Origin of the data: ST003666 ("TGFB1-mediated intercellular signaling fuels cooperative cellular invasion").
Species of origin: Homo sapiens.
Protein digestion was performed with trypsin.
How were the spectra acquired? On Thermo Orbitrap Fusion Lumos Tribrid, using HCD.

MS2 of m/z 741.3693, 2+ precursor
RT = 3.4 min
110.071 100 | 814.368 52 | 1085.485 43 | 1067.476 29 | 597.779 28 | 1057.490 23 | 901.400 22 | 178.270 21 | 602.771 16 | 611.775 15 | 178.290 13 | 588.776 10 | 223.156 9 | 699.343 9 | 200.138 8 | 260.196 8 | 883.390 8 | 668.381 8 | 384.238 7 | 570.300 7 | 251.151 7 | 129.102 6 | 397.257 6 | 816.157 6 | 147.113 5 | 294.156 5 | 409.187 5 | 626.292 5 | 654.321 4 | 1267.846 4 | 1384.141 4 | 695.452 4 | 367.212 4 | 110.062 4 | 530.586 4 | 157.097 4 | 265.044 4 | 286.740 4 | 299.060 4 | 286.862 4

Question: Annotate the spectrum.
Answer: 147.113 (y(1)); 260.196 (y(2)); 397.257 (y(3)); 384.238 (b(3)); 570.300 (b(5)); 699.343 (b(6)); 814.368 (b(7)); 901.400 (b(8)); 1085.485 (b(10)); 611.775 (b(11)++); 129.102 (y(1)-H2O); 367.212 (b(3)-NH3); 883.390 (b(8)-H2O); 1067.476 (b(10)-H2O); 602.771 (b(11)-H2O++); 200.138 (a(2)); 1057.490 (a(10)); 223.156 (internal HI-CO); 251.151 (internal HI); 110.071 (imm(H))

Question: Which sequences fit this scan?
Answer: NLRGEEDSPSHIK 99%

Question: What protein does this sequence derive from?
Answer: Stanniocalcin-1 (STC1, P52823), residues 228 to 240.

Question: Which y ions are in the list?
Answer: y1, y2 and y3.

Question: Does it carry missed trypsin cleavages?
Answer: 1, C-terminal to R3.